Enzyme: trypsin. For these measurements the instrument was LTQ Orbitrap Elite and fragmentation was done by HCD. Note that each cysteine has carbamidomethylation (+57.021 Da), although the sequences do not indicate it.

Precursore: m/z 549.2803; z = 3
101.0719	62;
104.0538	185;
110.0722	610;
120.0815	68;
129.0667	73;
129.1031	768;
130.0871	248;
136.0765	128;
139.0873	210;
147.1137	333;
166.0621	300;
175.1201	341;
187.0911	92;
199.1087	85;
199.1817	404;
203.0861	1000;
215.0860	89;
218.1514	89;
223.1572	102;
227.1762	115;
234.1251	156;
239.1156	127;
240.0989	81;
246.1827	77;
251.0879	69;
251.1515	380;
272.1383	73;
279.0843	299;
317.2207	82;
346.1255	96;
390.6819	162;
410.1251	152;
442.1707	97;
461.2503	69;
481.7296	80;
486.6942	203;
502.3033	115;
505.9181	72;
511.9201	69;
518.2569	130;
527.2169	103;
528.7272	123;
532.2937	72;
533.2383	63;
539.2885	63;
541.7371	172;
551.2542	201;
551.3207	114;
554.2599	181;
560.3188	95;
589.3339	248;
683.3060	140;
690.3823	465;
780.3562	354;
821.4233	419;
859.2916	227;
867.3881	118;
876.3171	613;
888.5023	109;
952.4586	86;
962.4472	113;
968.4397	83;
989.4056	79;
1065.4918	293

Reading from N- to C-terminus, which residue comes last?
Arginine [R].

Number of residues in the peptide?
Residue count: 14.

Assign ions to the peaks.
175.1201 [y1], 554.2599 [y4], 683.3060 [y5], 780.3562 [y6], 390.6819 [y6^2], 867.3881 [y7], 968.4397 [y8], 1065.4918 [y9], 251.1515 [b2], 223.1572 [a2], 110.0722 [imm(H)], 136.0765 [imm(Y)]

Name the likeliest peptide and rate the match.
1. IHTTKPTSPESYER (firm)
Apparently also in the isolation window: M[+15.9949]MMTSGQAVK/2 at m/z 550.25, with 147.1137 [y1], 246.1827 [y2], 279.0843 [b2], 317.2207 [y3], 410.1251 [b3], 502.3033 [y5], 589.3339 [y6], 690.3823 [y7], 821.4233 [y8], 952.4586 [y9]